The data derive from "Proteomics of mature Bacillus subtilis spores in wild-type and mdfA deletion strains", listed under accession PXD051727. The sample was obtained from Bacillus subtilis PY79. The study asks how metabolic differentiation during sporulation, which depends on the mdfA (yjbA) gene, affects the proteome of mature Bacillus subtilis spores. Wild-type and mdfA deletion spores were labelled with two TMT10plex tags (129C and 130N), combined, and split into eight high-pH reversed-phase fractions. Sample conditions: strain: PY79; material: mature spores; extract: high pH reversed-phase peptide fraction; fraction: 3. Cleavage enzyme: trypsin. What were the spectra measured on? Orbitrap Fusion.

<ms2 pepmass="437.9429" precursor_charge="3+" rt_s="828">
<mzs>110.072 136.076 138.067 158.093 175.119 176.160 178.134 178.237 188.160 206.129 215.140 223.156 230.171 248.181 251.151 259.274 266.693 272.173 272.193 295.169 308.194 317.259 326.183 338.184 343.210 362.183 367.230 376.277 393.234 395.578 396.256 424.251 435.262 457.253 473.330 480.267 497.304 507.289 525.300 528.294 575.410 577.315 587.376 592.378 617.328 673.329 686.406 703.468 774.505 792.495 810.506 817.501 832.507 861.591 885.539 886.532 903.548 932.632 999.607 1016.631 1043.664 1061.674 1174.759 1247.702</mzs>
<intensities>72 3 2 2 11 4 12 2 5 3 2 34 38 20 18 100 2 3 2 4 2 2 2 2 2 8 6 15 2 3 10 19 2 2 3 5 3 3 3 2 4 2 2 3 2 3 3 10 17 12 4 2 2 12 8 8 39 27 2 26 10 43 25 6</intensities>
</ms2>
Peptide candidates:
1. HLEAGAK[+229.1629]K[+229.1629] (moderate)
2. HIEAGAK[+229.1629]K[+229.1629] (very low)
The sequence fits with Ile and with Leu.
Fragment matches (first sequence): 110.07 [imm H], 1061.67 [y6], 230.17 [intact tag], 223.16 [a2], 932.63 [y5], 1174.76 [y7], 251.15 [b2], 376.28 [y1], 861.59 [y4], 1043.66 [y6-H2O], 362.18 [b3-H2O]